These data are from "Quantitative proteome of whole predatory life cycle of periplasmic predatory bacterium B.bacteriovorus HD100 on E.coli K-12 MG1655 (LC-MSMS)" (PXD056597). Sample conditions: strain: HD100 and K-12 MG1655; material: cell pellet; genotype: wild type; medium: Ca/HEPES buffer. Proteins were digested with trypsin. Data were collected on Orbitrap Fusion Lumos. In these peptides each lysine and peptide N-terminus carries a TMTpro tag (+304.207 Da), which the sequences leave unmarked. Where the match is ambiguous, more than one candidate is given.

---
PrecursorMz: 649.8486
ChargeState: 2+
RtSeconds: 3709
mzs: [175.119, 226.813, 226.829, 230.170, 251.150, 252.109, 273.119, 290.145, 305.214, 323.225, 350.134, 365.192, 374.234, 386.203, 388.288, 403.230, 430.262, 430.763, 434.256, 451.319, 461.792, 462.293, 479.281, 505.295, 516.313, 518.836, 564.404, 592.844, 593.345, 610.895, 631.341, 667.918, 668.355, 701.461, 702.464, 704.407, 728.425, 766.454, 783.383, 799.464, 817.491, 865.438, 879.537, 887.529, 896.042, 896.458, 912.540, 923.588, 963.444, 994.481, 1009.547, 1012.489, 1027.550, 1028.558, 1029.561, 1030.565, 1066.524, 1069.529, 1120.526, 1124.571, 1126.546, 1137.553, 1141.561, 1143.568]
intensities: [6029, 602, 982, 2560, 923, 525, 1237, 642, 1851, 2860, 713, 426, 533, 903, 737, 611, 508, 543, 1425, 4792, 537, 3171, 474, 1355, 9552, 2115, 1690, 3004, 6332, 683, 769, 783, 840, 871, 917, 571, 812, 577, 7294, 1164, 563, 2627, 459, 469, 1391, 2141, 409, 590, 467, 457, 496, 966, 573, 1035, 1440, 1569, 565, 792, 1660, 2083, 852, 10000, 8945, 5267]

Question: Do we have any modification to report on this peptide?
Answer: None.

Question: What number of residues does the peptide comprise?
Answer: It has 8 residues.

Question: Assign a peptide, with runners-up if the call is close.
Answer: EAYDILDR
Conf.: 99%

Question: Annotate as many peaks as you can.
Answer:
- 175.119: y1
- 273.119: y2-NH3
- 290.145: y2
- 305.214: tag ion
- 350.134: internal AYD
- 386.203: y3-NH3
- 403.230: y3
- 434.256: b1
- 505.295: b2
- 516.313: y4
- 631.341: y5
- 668.355: b3
- 783.383: b4
- 865.438: y7
- 896.458: b5
- 1009.547: b6
- 1124.571: b7

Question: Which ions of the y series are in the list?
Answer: y1, y2, y3, y4, y5 and y7.